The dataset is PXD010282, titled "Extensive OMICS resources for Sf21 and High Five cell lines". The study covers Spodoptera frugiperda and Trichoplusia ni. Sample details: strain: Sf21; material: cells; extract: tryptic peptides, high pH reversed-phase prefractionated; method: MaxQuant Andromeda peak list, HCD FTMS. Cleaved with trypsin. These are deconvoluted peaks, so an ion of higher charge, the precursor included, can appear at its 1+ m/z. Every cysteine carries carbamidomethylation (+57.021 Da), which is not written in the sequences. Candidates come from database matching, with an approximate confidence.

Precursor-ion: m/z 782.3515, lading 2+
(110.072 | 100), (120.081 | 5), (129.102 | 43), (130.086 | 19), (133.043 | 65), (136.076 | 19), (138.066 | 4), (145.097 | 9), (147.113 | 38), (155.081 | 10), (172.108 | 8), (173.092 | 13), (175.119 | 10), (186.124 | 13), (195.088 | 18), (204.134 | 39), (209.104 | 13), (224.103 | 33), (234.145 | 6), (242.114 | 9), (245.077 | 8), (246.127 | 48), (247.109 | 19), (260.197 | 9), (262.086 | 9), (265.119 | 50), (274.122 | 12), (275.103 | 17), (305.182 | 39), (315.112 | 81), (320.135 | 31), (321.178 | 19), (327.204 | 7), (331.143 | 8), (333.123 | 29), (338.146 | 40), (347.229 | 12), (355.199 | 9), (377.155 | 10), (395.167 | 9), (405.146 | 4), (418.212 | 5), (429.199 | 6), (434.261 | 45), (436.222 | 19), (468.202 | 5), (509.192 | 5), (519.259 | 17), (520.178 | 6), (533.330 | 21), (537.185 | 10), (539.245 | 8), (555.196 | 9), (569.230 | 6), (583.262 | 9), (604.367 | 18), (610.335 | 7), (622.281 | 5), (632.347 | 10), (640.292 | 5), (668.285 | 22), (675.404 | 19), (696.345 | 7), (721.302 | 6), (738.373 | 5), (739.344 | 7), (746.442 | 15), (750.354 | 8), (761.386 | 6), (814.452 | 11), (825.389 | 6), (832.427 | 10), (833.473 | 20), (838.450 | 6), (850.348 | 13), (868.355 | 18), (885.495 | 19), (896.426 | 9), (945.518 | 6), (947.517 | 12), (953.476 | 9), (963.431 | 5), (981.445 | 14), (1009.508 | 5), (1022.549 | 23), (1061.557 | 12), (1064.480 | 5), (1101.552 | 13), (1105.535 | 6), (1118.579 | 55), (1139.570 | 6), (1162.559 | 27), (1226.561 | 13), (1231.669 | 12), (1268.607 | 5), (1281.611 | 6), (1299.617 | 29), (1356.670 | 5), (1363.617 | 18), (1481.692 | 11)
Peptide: EAHGCLAELM[Oxidation]MTGK 99%
Mods: oxidation on M10; Calculated mass: 1562.6891 Da; Precursor mass error: -0.4 ppm; Explained intensity: 47%; Neutral mass: 1562.688 Da
Peaks accounted for: 110.07 is imm. H | 133.04 is imm. C(cam) | 129.10 is y1-H2O | 338.15 is b3 | 305.18 is y3 | 204.13 is y2 | 147.11 is y1 | 320.14 is b3-H2O | 1299.62 is y12-CH4SO | 1162.56 is y11-CH4SO | 668.29 is b6 | 436.22 is y4 | 130.09 is y1-NH3 | 1363.62 is y12 | 868.36 is b8 | 519.26 is y5-CH4SO | 981.45 is b9 | 186.12 is y2-H2O | 1226.56 is y11 | 850.35 is b8-H2O | 173.09 is a2 | 632.35 is y6-CH4SO | 377.16 is b4-H2O | 537.19 is b5-H2O | 832.43 is y8-CH4SO | 395.17 is b4 | 555.20 is b5 | 896.43 is y8 | 583.26 is y5 | 331.14 is internal-GCL | 750.35 is parent-CH4SO++ | 696.35 is y6 | 761.39 is y7-CH4SO | 721.30 is b7-H2O | 1105.54 is y10-CH4SO | 825.39 is y7 | 468.20 is internal-HGCL | 1064.48 is b10-CH4SO | 418.21 is y4-H2O | 1009.51 is y9 | 640.29 is a6 | 963.43 is b9-H2O